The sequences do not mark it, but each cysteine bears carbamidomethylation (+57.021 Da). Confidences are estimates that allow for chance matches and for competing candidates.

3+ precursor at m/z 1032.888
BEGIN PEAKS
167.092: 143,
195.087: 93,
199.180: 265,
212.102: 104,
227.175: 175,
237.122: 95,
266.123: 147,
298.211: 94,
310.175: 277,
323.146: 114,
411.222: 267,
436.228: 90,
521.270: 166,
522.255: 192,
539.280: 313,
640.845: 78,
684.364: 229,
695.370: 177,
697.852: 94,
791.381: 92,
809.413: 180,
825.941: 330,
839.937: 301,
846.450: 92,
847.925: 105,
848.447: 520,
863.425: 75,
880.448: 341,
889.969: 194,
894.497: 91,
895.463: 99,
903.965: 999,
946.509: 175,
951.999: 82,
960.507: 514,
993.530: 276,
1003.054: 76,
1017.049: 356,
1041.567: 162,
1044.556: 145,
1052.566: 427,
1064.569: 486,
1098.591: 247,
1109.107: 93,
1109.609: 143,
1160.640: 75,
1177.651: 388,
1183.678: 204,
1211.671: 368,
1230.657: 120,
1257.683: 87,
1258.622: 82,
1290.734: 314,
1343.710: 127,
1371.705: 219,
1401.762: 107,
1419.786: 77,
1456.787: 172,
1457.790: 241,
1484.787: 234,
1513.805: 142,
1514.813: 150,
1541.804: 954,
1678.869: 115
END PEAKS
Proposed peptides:
1) IIADDRPLFGICLGHQIIALANGVQTYK, probability 0.99
PTMs: only the fixed ones
Elemental formula: C140H226N38O39S
Calculated monoisotopic mass: 3095.6590 Da
Matched intensity: 81%
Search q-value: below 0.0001
From protein: Carbamoyl phosphate synthase small chain (carA, A5FN13)
Annotation: 167.092 GH-CO internal, 195.087 GH internal, 199.180 a2, 227.175 b2, 266.123 HQ internal, 298.211 b3, 310.175 y2, 323.146 GHQ internal, 411.222 y3, 436.228 LGHQ internal, 521.270 y4-H2O, 522.255 y4-NH3, 539.280 y4, 684.364 b6, 695.370 y6, 809.413 y7, 839.937 b15²⁺, 863.425 y8-NH3, 880.448 y8, 894.497 b8, 903.965 b16²⁺, 951.999 b17-NH3²⁺, 960.507 b17²⁺, 993.530 y9, 1017.049 b18²⁺, 1041.567 b9, 1052.566 b19²⁺, 1064.569 y10, 1098.591 b10, 1109.107 b20²⁺, 1109.609 b20²⁺ iso1, 1177.651 y11, 1183.678 a11, 1211.671 b11, 1290.734 y12, 1343.710 a12, 1371.705 b12, 1401.762 y13-NH3, 1456.787 a13, 1457.790 a13 iso1, 1484.787 b13, 1513.805 a14, 1514.813 a14 iso1, 1541.804 b14, 1678.869 b15

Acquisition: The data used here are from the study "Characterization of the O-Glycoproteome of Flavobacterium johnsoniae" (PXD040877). Sample origin: Flavobacterium johnsoniae UW101. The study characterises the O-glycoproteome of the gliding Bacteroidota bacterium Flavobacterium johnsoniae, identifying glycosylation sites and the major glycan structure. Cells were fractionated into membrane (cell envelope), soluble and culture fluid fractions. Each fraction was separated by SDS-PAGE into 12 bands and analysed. Sample details: strain: UW101; material: soluble fraction; extract: SDS-PAGE gel bands, trypsin digest. The digest was prepared with trypsin. Acquisition instrument: Orbitrap Fusion Lumos.